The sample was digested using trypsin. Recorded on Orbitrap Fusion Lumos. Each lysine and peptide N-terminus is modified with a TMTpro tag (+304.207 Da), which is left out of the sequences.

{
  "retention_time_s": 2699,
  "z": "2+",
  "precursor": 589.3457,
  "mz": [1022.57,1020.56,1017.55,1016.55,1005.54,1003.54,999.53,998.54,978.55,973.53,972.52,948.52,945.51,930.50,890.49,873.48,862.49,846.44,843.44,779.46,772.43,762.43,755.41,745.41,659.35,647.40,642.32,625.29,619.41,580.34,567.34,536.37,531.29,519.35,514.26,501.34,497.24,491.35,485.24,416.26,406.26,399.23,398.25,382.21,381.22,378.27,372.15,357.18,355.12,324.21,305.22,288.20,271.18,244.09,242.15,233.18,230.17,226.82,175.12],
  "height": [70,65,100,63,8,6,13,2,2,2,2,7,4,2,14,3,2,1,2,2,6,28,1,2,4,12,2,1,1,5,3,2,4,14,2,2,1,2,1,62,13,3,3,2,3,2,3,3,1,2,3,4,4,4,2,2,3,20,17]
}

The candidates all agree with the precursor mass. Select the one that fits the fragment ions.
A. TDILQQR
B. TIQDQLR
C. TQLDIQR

Answer B: TIQDQLR. A count of matched b and y ions gives 3 for A, 11 for B and 7 for C.

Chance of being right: 99%
Peak identities: 175.12 = y1 | 271.18 = y2-17 | 288.20 = y2 | 305.22 = cleaved tag | 357.18 = internal-IQD | 372.15 = internal-QDQ | 378.27 = a1 | 398.25 = y3-18 | 399.23 = y3-17 | 406.26 = b1 | 416.26 = y3 | 485.24 = internal-IQDQ | 491.35 = a2 | 501.34 = b2-18 | 514.26 = y4-17 | 519.35 = b2 | 531.29 = y4 | 580.34 = precursor-18^2+ | 619.41 = a3 | 642.32 = y5-17 | 647.40 = b3 | 659.35 = y5 | 745.41 = b4-17 | 755.41 = y6-17 | 762.43 = b4 | 772.43 = y6 | 862.49 = a5 | 890.49 = b5